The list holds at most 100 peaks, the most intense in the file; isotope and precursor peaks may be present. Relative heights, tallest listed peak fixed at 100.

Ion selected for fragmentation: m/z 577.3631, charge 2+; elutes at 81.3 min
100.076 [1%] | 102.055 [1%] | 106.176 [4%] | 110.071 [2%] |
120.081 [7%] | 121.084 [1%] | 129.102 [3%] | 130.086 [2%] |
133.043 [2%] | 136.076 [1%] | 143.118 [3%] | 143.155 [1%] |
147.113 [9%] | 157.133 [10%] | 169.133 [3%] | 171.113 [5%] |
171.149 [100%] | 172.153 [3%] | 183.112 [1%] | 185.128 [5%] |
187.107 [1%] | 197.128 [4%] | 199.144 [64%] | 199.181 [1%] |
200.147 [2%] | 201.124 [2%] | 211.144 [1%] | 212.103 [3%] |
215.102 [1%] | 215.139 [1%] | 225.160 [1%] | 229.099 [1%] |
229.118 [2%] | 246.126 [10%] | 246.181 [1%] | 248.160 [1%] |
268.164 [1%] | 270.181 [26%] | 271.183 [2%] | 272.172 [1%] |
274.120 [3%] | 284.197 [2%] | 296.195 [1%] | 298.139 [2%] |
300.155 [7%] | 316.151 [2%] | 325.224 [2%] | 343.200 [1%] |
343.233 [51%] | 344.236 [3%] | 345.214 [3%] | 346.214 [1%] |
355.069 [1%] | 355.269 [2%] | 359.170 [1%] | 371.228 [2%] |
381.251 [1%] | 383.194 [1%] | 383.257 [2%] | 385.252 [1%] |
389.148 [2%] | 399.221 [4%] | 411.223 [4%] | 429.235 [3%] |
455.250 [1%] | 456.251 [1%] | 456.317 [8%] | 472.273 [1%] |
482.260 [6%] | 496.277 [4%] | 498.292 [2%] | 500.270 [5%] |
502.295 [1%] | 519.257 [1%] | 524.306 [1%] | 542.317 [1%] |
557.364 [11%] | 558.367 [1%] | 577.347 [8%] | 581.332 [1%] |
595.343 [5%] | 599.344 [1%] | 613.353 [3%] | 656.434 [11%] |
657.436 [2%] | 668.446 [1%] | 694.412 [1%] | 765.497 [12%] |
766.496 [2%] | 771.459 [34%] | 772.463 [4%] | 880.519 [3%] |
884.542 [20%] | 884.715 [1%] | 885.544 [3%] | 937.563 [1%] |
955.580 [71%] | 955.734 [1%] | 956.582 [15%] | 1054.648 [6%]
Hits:
1. VVALDVTLPVK: near certain, 99%
Modifications: none | Formula: C54H96N12O15 | Theoretical neutral mass: 1152.7118 Da | Precursor mass error: -0.1 ppm | Share of listed intensity explained: 81% | Precursor neutral mass: 1152.712 Da | Order taken from the database: none
Peak assignments:
- y(1), 147.113
- y(2), 246.181
- y(3), 343.233
- y(4), 456.317
- y(5), 557.364
- y(6), 656.434
- y(7), 771.459
- y(8), 884.542
- y(9), 955.580
- y(10), 1054.648
- b(2), 199.144
- b(3), 270.181
- b(5), 498.292
- y(1)-H2O, 129.102
- y(1)-NH3, 130.086
- y(3)-H2O, 325.224
- y(9)-H2O, 937.563
- a(2), 171.149
- VA-CO internal, 143.118
- AL-CO internal, 157.133
- PV-CO internal, 169.133
- VA internal, 171.113
- VT-H2O internal, 183.112
- AL internal, 185.128
- DV-CO internal, 187.107
- PV internal, 197.128
- VT internal, 201.124
- LP internal, 211.144
- DV internal, 215.102
- TL internal, 215.139
- LD internal, 229.118
- VAL internal, 284.197
- DVT-H2O internal, 298.139
- ALD internal, 300.155
- DVT internal, 316.151
- VALD internal, 399.221
- LDVT internal, 429.235
- a(2) isotope, 172.153
- b(2) isotope, 200.147
- b(3) isotope, 271.183
- y(3) isotope, 344.236
- y(5) isotope, 558.367
- y(6) isotope, 657.436
- y(7) isotope, 772.463
- y(8) isotope, 885.544
- y(9) isotope, 956.582

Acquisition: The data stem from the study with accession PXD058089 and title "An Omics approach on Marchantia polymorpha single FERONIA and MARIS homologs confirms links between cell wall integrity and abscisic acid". Derived from Marchantia polymorpha. Recorded for this sample: run type: fraction series; material: thallus with rhizoids; pooled conditions: Tak-1, Tak-2, Mpfer-1, Mpmri-1; extract: strong cation exchange fractionation; fraction: SCX fraction 5. Digestion: trypsin. Tandem mass spectra were obtained on Q Exactive Plus by means of HCD fragmentation.